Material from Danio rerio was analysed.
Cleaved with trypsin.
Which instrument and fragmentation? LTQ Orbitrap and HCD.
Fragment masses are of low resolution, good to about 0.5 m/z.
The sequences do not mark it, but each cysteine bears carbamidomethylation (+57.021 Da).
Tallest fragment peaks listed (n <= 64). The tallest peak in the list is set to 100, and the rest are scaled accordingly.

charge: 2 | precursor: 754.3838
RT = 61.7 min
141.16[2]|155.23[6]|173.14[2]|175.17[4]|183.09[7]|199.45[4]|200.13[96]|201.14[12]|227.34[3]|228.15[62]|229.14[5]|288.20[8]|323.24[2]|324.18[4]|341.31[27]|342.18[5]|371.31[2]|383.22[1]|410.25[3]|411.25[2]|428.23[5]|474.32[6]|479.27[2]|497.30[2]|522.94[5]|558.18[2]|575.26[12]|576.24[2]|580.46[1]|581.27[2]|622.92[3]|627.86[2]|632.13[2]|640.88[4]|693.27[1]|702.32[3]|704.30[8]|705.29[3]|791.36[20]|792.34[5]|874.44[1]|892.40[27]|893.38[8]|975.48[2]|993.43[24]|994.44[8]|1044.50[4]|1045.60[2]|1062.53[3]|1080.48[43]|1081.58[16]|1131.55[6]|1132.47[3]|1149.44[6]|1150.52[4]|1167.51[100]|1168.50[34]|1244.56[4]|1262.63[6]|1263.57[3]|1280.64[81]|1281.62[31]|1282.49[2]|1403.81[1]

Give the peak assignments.
  175.17 y1
  200.13 a2
  228.15 b2
  288.20 y2
  323.24 b3-H2O
  324.18 b3-NH3
  341.31 b3
  410.25 b4-H2O
  428.23 b4
  474.32 y4
  575.26 y5
  576.24 y5 isotope
  640.88 y12(2+)
  704.30 y6
  705.29 y6 isotope
  791.36 y7
  792.34 y7 isotope
  874.44 y8-H2O
  892.40 y8
  893.38 y8 isotope
  975.48 y9-H2O
  993.43 y9
  994.44 y9 isotope
  1062.53 y10-H2O
  1080.48 y10
  1081.58 y10 isotope
  1149.44 y11-H2O
  1167.51 y11
  1168.50 y11 isotope
  1262.63 y12-H2O
  1280.64 y12
  1281.62 y12 isotope

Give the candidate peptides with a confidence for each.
{"NILSSTTSETGELR": "99%"}

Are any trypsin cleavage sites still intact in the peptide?
Zero missed sites.